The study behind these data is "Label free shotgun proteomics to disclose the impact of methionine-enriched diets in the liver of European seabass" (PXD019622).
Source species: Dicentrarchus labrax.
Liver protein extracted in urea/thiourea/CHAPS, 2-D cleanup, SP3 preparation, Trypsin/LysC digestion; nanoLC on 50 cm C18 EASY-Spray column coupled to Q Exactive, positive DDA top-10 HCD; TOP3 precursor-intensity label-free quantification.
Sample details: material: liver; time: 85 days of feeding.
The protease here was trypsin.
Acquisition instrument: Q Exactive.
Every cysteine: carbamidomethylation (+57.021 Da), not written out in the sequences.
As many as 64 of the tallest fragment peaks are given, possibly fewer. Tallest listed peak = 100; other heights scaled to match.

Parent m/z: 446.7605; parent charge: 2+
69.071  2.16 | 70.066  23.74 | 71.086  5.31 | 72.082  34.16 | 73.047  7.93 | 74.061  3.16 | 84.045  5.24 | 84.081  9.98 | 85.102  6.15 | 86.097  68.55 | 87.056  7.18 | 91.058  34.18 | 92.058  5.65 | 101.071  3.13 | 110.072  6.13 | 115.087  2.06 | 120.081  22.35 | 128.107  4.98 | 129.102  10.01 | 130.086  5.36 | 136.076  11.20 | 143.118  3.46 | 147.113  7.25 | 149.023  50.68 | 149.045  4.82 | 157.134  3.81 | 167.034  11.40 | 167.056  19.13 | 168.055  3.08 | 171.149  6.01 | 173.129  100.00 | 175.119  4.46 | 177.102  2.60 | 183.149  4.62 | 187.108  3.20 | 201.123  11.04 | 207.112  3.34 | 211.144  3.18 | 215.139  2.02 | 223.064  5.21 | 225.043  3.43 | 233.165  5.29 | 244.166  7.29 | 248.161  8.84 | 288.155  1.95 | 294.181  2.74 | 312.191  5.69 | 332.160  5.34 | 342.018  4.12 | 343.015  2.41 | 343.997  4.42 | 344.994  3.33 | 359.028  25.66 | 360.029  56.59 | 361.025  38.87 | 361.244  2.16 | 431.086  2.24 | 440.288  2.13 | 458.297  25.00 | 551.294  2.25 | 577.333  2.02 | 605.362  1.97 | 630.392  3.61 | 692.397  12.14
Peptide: SISFPLTK, probability 99%
Modified residues: none | Chemical formula: C42H69N9O12 | Precursor error: -0.1 ppm | Explained intensity: 43% | Bonds covered: 6 of 7 | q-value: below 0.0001 | Order taken from the database: S1-I2
Labelled peaks: a2+ (173.13); Imm-L/I (86.10); y4+ (458.30); Imm-P (70.07); Imm-F (120.08); y6+ (692.40); b2+ (201.12); y1-H2O+ (129.10); Imm-K-NH3 (84.08); y2+ (248.16); y1+ (147.11); int. PLT (312.19); y1-NH3+ (130.09); int. SFP (332.16); Imm-T (74.06); y5-H2O++ (294.18); y3+ (361.24); y4-H2O+ (440.29); y5+ (605.36); b3+ (288.16)